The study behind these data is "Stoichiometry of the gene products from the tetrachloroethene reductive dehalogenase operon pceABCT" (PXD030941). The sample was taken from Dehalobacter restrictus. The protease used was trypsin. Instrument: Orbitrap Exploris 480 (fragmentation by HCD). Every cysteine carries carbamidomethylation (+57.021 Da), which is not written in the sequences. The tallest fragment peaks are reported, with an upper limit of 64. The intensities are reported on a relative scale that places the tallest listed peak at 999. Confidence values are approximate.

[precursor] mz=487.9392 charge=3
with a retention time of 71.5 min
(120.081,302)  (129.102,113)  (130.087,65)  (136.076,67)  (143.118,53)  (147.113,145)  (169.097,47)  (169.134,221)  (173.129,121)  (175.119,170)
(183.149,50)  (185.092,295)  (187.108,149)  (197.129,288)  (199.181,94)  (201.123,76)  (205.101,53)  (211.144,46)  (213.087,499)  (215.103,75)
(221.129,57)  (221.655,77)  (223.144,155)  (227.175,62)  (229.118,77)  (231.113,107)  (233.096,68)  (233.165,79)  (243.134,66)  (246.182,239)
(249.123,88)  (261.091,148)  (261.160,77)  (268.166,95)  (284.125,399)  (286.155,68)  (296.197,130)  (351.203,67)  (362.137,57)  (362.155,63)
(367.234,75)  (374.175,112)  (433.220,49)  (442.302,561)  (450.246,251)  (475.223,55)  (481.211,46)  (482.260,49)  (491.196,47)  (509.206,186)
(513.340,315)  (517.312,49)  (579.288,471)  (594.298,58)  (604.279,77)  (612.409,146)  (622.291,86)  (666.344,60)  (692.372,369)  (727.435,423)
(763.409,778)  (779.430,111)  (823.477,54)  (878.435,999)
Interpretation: FTMELIDVAPVVK
Match confidence: very high, 99%
Calculated monoisotopic mass: 1460.7949 Da
Precursor mass error: +0.6 ppm
Matched intensity: 37%
Bonds covered: 10 of 12
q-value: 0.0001
Protein match: Aspartate--tRNA(Asp/Asn) ligase (aspS, A0A857DHC8)
Species: Dehalobacter restrictus
Peak identities: 120.081: Imm-F | 129.102: y1-18 | 130.087: y1-17 | 147.113: y1 | 173.129: y3^2 | 221.129: a2 | 221.655: y4^2 | 231.113: b2-18 | 246.182: y2 | 249.123: b2 | 268.166: VAP internal | 296.197: PVV internal | 362.137: TME internal | 362.155: b3-18 | 367.234: VAPV internal | 374.175: MEL internal | 442.302: y4 | 475.223: TMEL internal | 481.211: a4 | 482.260: p-17^3 | 491.196: b4-18 | 509.206: b4 | 513.340: y5 | 594.298: a5 | 604.279: b5-18 | 612.409: y6 | 622.291: b5 | 727.435: y7